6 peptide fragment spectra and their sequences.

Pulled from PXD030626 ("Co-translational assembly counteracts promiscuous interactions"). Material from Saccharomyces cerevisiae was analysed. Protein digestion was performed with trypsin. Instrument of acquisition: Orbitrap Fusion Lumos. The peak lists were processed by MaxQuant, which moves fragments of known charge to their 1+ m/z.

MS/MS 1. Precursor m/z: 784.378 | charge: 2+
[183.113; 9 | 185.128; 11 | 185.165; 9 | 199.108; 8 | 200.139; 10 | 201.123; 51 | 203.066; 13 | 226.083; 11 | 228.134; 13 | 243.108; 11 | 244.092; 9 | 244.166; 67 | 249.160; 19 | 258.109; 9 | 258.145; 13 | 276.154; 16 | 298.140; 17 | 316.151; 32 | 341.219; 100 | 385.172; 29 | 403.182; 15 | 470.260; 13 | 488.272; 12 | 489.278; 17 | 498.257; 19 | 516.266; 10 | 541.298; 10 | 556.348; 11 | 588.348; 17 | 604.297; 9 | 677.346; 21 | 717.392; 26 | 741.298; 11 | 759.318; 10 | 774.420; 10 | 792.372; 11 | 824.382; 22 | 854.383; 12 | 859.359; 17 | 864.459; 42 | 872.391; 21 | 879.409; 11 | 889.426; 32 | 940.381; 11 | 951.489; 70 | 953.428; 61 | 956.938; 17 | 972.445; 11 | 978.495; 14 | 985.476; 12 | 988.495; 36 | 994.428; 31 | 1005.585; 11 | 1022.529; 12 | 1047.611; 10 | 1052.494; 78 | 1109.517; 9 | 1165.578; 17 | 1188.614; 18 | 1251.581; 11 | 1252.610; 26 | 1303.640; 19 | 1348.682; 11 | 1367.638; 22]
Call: SLDSLVEM[+15.9949]NSSLEK [confident, 99%]
Calculated monoisotopic mass: 1566.7447 Da | Organism: Saccharomyces cerevisiae
Assignments:
b2-H2O 183.113
b2 201.123
y2-H2O 258.145
y2 276.154
b3-H2O 298.140
b3 316.151
b4-H2O 385.172
b4 403.182
a5 488.272
b5-H2O 498.257
b5 516.266
y6 677.346
y7 824.382
y8-CH4SO 889.426
y8 953.428
y9-CH4SO 988.495
y9 1052.494
y10 1165.578
y11-CH4SO 1188.614
y11 1252.610
y12-CH4SO 1303.640
y12 1367.638

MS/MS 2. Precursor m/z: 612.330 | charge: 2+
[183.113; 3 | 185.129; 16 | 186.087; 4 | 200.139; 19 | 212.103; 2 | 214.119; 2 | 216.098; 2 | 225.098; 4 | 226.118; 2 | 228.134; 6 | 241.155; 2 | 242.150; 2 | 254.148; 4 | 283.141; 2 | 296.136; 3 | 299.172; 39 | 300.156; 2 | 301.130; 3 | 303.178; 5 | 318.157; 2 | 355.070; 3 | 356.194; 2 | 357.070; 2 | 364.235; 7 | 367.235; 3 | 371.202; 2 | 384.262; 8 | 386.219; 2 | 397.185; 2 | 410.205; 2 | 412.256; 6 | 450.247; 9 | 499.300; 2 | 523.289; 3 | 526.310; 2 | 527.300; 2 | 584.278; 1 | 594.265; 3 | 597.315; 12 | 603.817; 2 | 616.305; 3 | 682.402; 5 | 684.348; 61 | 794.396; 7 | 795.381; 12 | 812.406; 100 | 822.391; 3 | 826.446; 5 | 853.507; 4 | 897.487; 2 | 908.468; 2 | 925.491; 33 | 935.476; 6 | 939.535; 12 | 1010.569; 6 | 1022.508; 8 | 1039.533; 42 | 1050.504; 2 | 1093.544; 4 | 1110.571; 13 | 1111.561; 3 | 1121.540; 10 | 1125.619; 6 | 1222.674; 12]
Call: LANIQSFFQR [confident, 99%]
Calculated monoisotopic mass: 1222.6459 Da | Organism: Saccharomyces cerevisiae
Assignments:
b2 185.129
internal AN 186.087
internal NI-CO 200.139
internal QS 216.098
internal NI 228.134
internal IQ 242.150
b3 299.172
y2 303.178
internal NIQ 356.194
a4 384.262
b4 412.256
y3 450.247
b5-NH3 523.289
y4 597.315
precursor-NH3^2 603.817
y5 684.348
y6-H2O 794.396
y6-NH3 795.381
y6 812.406
y7-NH3 908.468
y7 925.491
y8-NH3 1022.508
y8 1039.533
y9-NH3 1093.544
y9 1110.571

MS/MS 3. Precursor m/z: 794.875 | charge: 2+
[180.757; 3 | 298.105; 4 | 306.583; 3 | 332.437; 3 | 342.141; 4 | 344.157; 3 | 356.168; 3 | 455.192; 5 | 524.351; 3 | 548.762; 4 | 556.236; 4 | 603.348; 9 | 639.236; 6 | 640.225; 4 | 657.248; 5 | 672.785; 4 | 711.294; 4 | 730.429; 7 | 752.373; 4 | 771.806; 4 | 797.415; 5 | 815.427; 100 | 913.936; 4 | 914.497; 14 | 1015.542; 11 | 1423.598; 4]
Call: EADSGNTVPDNQTLK [fairly confident, 90%]
Calculated monoisotopic mass: 1587.7376 Da | Organism: Saccharomyces cerevisiae
Assignments:
b3-H2O 298.105
internal NQT 344.157
internal PDNQ 455.192
internal PDNQT 556.236
y5 603.348
b7-H2O 657.248
y7-H2O 797.415
y7 815.427
y8 914.497
y9 1015.542

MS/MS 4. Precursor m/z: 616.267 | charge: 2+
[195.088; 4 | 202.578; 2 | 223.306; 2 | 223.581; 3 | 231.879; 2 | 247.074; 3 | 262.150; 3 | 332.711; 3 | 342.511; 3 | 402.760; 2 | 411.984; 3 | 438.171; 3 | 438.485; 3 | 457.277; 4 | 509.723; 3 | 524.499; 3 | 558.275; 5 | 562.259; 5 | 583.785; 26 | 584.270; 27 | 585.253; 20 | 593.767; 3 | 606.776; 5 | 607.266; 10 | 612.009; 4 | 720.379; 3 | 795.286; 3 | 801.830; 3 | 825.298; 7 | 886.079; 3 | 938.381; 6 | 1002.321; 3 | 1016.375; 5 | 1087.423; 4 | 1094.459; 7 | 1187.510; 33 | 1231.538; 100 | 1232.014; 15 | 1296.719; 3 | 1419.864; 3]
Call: HGNEEEELM[+15.9949]K [fairly confident, 90%]
Calculated monoisotopic mass: 1230.5187 Da | Organism: Saccharomyces cerevisiae
Assignments:
b2 195.088
b4 438.171
b7 825.298
b8 938.381
y9 1094.459

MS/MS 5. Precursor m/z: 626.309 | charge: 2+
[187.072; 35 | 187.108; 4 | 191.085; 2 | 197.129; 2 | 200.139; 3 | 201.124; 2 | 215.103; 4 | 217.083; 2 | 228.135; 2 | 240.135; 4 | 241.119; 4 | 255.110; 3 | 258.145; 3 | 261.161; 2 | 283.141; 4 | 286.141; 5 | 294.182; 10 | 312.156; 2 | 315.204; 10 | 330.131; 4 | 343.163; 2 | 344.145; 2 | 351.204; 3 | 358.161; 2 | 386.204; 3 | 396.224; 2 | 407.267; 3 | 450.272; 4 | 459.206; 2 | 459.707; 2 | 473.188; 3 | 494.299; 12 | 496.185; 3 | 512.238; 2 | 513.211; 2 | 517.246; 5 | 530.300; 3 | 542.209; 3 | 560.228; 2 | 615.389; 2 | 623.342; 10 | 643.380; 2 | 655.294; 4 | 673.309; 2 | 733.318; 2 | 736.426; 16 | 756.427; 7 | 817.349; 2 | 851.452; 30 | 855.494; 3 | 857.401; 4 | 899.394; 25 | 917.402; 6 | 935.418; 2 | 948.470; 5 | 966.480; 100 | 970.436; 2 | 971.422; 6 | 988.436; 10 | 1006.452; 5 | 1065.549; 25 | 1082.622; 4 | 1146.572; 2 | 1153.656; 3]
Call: DAVDDLESLFK [confident, 99%]
Calculated monoisotopic mass: 1250.6030 Da | Organism: Saccharomyces cerevisiae
Assignments:
b2 187.072
internal VD-CO 187.108
internal SL 201.124
internal VD 215.103
internal ES 217.083
a3 258.145
internal LF 261.161
b3 286.141
y2 294.182
internal VDD 330.131
internal DDL 344.145
internal DLE 358.161
y3 407.267
internal DDLE 473.188
y4 494.299
y5 623.342
y6 736.426
y7 851.452
y8-H2O 948.470
y8 966.480
y9 1065.549

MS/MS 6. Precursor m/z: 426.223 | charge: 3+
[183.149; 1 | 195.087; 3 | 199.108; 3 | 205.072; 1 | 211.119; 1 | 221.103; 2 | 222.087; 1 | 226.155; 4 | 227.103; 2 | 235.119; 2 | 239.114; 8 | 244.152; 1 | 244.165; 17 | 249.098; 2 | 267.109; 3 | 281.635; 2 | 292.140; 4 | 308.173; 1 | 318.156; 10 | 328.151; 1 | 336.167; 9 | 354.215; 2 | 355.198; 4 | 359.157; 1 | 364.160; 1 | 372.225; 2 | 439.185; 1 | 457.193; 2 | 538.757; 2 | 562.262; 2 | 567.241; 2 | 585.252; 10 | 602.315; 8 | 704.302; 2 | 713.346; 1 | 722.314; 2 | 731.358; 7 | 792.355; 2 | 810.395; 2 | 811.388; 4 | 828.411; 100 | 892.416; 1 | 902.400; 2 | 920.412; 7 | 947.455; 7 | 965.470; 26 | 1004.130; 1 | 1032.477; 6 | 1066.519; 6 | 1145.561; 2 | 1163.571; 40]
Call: IPTHPETEQPK [confident, 99%]
Calculated monoisotopic mass: 1275.6459 Da | Organism: Saccharomyces cerevisiae
Assignments:
a2 183.149
internal PT 199.108
internal TH-CO 211.119
internal TH-H2O 221.103
y2-H2O 226.155
internal PE 227.103
internal HP 235.119
internal TH 239.114
y2 244.165
internal PTH-H2O 318.156
internal PET 328.151
internal PTH 336.167
y3-H2O 354.215
y3-NH3 355.198
internal TEQ 359.157
internal HPE 364.160
y3 372.225
internal PETE 457.193
internal PTHPE 562.262
internal PETEQ 585.252
y5 602.315
y6-H2O 713.346
y6 731.358
y7-H2O 810.395
y7-NH3 811.388
y7 828.411
y8-H2O 947.455
y8 965.470
y9 1066.519
y10-H2O 1145.561
y10 1163.571